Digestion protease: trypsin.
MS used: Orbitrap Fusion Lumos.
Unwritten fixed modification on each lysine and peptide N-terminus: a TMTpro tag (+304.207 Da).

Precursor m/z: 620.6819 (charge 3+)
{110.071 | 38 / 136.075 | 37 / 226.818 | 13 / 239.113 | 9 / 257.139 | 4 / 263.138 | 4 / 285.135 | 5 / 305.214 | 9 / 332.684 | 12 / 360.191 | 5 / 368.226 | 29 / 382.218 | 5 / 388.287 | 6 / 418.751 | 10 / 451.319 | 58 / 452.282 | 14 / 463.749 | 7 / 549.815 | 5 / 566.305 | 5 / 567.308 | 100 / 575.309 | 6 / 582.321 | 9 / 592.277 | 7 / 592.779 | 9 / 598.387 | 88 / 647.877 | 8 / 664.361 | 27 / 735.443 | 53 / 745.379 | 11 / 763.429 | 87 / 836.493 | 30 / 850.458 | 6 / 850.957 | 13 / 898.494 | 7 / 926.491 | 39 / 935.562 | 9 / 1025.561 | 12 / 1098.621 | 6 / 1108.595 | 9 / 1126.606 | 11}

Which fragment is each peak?
- 451.319: y1
- 582.321: b2
- 745.379: b3
- 592.277: b6^2
- 1098.621: y6-NH3
- 549.815: y6-NH3^2
- 110.071: imm. H
- 136.075: imm. Y
- 305.214: cleaved tag
- 592.779: b6^2 iso1

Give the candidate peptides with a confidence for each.
YNYHWDLLK
Chance of being right: 95%
Probable second peptide in the scan: FDPVYVTHFK, 3+, precursor 621.02. Ions: b2 567.308, y2 598.387, b3 664.361, y3 735.443, b4 763.429, y4 836.493, b5 926.491, y5 935.562, b6 1025.561, b7 1126.606